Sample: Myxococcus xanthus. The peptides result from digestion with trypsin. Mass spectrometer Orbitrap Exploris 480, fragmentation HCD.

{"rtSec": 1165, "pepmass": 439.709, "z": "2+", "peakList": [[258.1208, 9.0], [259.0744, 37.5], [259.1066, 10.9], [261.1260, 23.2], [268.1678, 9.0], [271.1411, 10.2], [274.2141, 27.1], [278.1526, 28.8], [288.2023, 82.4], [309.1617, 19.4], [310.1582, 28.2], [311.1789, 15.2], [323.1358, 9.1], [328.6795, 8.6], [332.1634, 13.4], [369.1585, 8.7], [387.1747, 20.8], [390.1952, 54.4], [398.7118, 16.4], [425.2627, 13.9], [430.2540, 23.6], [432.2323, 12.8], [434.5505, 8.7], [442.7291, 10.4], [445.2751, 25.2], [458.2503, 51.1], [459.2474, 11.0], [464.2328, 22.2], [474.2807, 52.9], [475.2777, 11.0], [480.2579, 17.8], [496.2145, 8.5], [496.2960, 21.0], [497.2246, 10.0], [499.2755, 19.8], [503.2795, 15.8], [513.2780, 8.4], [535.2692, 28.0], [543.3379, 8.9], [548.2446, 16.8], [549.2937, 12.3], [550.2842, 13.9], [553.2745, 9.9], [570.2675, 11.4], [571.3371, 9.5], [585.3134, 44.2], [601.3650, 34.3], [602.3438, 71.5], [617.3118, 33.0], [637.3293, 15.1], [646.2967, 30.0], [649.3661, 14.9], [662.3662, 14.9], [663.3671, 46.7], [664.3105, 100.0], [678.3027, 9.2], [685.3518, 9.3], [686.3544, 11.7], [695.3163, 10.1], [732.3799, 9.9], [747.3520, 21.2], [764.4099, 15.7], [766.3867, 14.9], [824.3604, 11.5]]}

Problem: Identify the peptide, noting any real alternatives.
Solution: DVEAWMK (high, 95%)

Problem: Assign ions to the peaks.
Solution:
278.1526 y2 +MK
464.2328 y3 +W
535.2692 y4 +A
664.3105 y5 +E
261.1260 y2-NH3
646.2967 y5-H2O
Further peaks fit a co-eluting peptide: FRDEFEAHIR, 3+, precursor 440.55. Ions: y2 288.2023, y3 425.2627, y4 496.2960, b4 548.2446, b5 695.3163, b6 824.3604